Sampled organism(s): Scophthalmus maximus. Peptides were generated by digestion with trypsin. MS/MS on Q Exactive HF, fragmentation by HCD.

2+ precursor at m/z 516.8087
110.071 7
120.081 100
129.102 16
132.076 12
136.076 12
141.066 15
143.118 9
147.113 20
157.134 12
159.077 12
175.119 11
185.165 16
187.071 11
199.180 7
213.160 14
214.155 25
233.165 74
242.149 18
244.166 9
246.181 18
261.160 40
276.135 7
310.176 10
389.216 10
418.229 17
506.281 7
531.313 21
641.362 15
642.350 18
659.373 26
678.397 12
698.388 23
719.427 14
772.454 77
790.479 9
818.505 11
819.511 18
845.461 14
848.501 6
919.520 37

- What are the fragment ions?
  147.113 -> y1, 246.181 -> y2, 418.229 -> y4, 531.313 -> y5, 659.373 -> y6, 772.454 -> y7, 919.520 -> y8, 261.160 -> b2, 129.102 -> y1-H2O, 641.362 -> y6-H2O, 642.350 -> y6-NH3, 233.165 -> a2, 214.155 -> LQ-CO internal, 242.149 -> LQ internal, 389.216 -> FLQ internal, 120.081 -> imm F

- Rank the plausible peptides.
  IFLQIGDVK - very strong, 99%

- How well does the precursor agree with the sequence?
  Computed m/z 516.8080, giving +1.3 ppm error.

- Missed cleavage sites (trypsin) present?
  There are none.

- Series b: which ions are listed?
  b2.

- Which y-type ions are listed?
  y1, y2, y4, y5, y6, y7 and y8.